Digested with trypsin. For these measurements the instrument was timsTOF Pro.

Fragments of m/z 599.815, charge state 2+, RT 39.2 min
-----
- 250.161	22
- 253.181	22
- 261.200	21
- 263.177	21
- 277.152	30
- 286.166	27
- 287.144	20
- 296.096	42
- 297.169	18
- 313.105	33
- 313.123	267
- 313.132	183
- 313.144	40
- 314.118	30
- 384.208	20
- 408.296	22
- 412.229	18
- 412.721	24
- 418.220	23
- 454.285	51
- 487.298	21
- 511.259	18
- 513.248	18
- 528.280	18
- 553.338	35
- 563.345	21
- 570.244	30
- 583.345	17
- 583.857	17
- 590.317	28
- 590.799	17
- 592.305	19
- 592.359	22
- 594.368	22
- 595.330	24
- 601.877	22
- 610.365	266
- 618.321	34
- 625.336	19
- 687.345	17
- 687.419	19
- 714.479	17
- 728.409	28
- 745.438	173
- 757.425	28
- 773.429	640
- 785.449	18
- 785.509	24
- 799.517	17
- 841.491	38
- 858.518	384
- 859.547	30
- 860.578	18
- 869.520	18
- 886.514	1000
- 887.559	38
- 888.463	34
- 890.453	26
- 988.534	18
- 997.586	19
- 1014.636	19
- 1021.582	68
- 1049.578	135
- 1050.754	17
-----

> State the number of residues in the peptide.
The peptide is 10 residues long.

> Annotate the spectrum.
313.123 [y2+ +YM] | 454.285 [b4+] | 553.338 [b5+ +V] | 610.365 [b6+ +G] | 773.429 [b7+ +Y] | 886.514 [b8+ +I] | 1049.578 [b9+ +Y] | 592.359 [b6-H2O+] | 297.169 [b6-NH3++] | 745.438 [a7+] | 858.518 [a8+] | 1021.582 [a9+]

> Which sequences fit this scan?
RPVTVGYIYM
Estimated confidence: 0.99